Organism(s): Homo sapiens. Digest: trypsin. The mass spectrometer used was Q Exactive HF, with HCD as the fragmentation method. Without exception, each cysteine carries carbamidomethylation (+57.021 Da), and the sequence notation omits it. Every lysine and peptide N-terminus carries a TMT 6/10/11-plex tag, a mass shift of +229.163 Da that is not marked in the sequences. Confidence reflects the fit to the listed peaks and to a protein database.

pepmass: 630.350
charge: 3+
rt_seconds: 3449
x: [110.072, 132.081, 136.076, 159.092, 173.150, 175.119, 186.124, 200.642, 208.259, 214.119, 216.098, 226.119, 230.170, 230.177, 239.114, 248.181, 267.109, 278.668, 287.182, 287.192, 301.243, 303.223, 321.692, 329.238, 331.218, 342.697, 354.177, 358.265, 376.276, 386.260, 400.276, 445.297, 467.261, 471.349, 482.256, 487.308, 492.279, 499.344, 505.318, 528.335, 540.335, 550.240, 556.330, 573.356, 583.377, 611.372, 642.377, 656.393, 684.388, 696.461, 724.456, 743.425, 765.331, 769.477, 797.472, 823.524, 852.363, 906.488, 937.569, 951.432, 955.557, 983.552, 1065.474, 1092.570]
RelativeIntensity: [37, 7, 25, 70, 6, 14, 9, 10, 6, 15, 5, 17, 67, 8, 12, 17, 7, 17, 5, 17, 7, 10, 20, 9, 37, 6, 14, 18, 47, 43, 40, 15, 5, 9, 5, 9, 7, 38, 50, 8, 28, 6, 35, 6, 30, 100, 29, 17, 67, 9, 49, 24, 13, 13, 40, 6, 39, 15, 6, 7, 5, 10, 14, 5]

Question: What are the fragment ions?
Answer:
376.276: y_1 +K
505.318: y_2 +E
642.377: y_3 +H
321.692: y_3^2+
743.425: y_4 +T
906.488: y_5 +Y
1092.570: y_6 +W
331.218: b_1 +T
556.330: b_3 +PQ
684.388: b_4 +Q
797.472: b_5 +L
983.552: b_6 +W
358.265: y_1-18
487.308: y_2-18
303.223: a_1
400.276: a_2
528.335: a_3
656.393: a_4
769.477: a_5
955.557: a_6
226.119: internal-PQ
239.114: internal-TH
267.109: internal-HE
354.177: internal-PQQ
467.261: internal-PQQL
110.072: imm H
136.076: imm Y
159.092: imm W
230.170: tag ion

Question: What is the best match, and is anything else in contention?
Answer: TPQQLWYTHEK
How sure: confident, 99%
Alternative assignments: -
Probably mixed in: GVPGAIVNVSSQCSQR, 3+, precursor 630.00. Ions: y_1 175.119, b_2 386.260, b_4 540.335, y_4 550.240, b_5 611.372, b_6 724.456, y_6 765.331, b_7 823.524, y_7 852.363, b_8 937.569, y_8 951.432, y_9 1065.474